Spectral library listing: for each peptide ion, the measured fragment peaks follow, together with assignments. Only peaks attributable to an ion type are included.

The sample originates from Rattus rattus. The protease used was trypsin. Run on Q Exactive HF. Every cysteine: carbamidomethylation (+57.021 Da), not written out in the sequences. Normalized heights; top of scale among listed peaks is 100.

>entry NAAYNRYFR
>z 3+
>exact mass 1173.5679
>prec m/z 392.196
   ProductMz    rel. int.   assignment
--------------------------------------
      87.056           25           a1
     112.087           14    Imm-R-NH3
     120.081           30        Imm-F
     136.076          100        Imm-Y
     158.092           32           a2
     169.060            5       b2-NH3
     175.119           36           y1
     186.087            6           b2
     322.187           10           y2
     369.686           13     y5-NH3++
     378.201           42         y5++
     451.223            7     y6-NH3++
     459.731           40         y6++
     485.253           12           y3
     495.253           26         y7++
     530.769           12         y8++
     738.373           19       y5-NH3
     901.427            7       y6-NH3
Match probability: 99%

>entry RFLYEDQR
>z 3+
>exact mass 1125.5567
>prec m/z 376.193
   ProductMz    rel. int.   assignment
--------------------------------------
      84.045           20    Imm-E-H2O
      86.097           23      Imm-L/I
     102.055           15        Imm-E
     112.087            5    Imm-R-NH3
     136.076          100        Imm-Y
     157.108            6       y1-H2O
     175.119           15           y1
     276.181           13           a2
     286.151            9       y2-NH3
     303.177           45           y2
     389.265           27           a3
     417.261           27           b3
     418.207            7           y3
     547.243            7           y4
     580.326            5           b4
Match probability: 99%

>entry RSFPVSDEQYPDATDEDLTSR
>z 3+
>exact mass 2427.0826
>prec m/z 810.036
   ProductMz    rel. int.   assignment
--------------------------------------
     175.118           25           y1
     185.092           21 internal PD-CO
     213.086           42  internal PD
     244.635           23         b4++
     245.077           14  internal DE
     284.125           19 internal PDA
     332.111           13 internal SDE
     391.208           12           b3
     476.289           58           y4
     587.331           39           b5
     591.312           13           y5
     610.285           13        y11++
     674.358           13           b6
     720.353           38           y6
     789.389           60           b7
     835.375           28           y7
     918.433           38           b8
     936.431           42           y8
    1007.470           32           y9
    1018.491           20           a9
    1046.495           75           b9
    1122.495           36          y10
    1201.531           15      y11-H2O
    1219.541          100          y11
Match probability: 99%

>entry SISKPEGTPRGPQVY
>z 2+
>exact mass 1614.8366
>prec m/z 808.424
   ProductMz    rel. int.   assignment
--------------------------------------
     127.086            5 internal GP-CO
     136.075            5        Imm-Y
     155.081            3  internal GP
     171.113            5 internal TP-CO
     173.129           29           a2
     182.081            5           y1
     198.124           13 internal PQ-CO
     199.107            6  internal TP
     201.123           14           b2
     216.134           82  internal SK
     226.119            3  internal PQ
     227.102            4  internal PE
     288.155            5           b3
     600.805            5        y11++
     664.857            4        y12++
     816.433           12           y7
     974.501           20           y9
    1103.548            6          y10
    1182.591            4      y11-H2O
    1183.575            4      y11-NH3
    1200.603          100          y11
    1328.704            4          y12
    1415.710            6          y13
Match probability: 99%

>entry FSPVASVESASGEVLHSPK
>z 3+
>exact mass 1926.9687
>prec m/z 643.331
   ProductMz    rel. int.   assignment
--------------------------------------
     147.113           11           y1
     157.097            9     y3-H2O++
     159.076            9  internal AS
     159.113           21 internal SV-CO
     169.133          100 internal PV-CO
     185.092            9  internal SP
     187.108           12  internal SV
     197.128           54  internal PV
     201.123            7 internal VE-CO
     207.113           45           a2
     225.098           17  internal HS
     229.118           10  internal VE
     235.107           13           b2
     240.134           31 internal VAS-H2O
     244.166           29           y2
     251.150            8  internal LH
     258.145           11 internal VAS
     266.150            6 internal SPV-H2O
     268.165           23 internal PVA
     274.105            5 internal SGE
     284.161           10 internal SPV
     316.150            9 internal SVE
     331.197           35           y3
     338.184            8 internal LHS
     355.198           20 internal SPVA
     387.187            6 internal ASVE
     450.247           15       y4-H2O
     454.267            6 internal PVASV
     468.256           28           y4
     477.257            8         y9++
     556.292            6        y11++
     581.344           16           y5
     583.309            8 internal PVASVE
     611.808            6    y12-H2O++
     620.813            6        y12++
     670.347            5        y13++
     680.408           13           y6
     713.859            5        y14++
     749.384            7        y15++
     809.452            5           y7
     866.471           23           y8
     953.505           32           y9
    1024.540           12          y10
    1111.574           24          y11
    1222.609            6      y12-H2O
    1240.623           23          y12
    1426.716            7          y14
Match probability: 99%